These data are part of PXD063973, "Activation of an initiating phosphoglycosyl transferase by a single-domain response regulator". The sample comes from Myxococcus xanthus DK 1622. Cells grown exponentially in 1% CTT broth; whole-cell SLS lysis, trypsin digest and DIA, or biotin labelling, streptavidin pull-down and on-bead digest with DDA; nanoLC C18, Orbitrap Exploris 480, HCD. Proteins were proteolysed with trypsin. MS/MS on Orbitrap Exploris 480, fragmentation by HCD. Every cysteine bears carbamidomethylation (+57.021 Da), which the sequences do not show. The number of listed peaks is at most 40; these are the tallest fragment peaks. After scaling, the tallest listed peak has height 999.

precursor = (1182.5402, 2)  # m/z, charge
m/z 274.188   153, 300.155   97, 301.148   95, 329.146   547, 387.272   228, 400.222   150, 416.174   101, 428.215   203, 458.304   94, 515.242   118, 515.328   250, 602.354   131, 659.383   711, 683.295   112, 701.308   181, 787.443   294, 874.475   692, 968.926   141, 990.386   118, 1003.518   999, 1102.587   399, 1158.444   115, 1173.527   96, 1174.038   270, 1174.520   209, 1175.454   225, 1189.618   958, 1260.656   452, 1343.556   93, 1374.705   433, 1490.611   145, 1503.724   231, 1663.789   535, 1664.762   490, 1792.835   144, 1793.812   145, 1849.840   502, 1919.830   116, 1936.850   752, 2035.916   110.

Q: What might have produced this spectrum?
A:
#1 GAAEVSGECENASVESQGSGALVR [confident]

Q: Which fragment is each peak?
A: 274.19 [y2 +VR]; 387.27 [y3 +L]; 458.30 [y4 +A]; 515.33 [y5 +G]; 602.35 [y6 +S]; 659.38 [y7 +G]; 787.44 [y8 +Q]; 874.48 [y9 +S]; 1003.52 [y10 +E]; 1102.59 [y11 +V]; 1189.62 [y12 +S]; 1260.66 [y13 +A]; 1374.71 [y14 +N]; 1503.72 [y15 +E]; 1663.79 [y16 +C]; 1792.84 [y17 +E]; 1849.84 [y18 +G]; 1936.85 [y19 +S]; 968.93 [y19(2+)]; 2035.92 [y20 +V]; 329.15 [b4]; 428.22 [b5 +V]; 515.24 [b6 +S]; 701.31 [b8 +GE]; 990.39 [b10 +CE]; 1175.45 [b12 +NA]; 1490.61 [b15 +SVE]; 1919.83 [y19-NH3]; 683.30 [b8-H2O]; 1158.44 [b12-NH3]; 1343.56 [b14-H2O]; 301.15 [a4]; 400.22 [a5]; 1173.53 [parent-H2O(2+)]; 1174.04 [parent-NH3(2+)]; 300.16 [internal AEV]

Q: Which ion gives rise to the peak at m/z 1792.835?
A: It is y17 at m/z 1792.835: the last 17 residues (ECENASVESQGSGALVR), charge 1+.

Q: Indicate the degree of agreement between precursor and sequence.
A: The expected m/z is 1182.5402, making the error 0.0 ppm.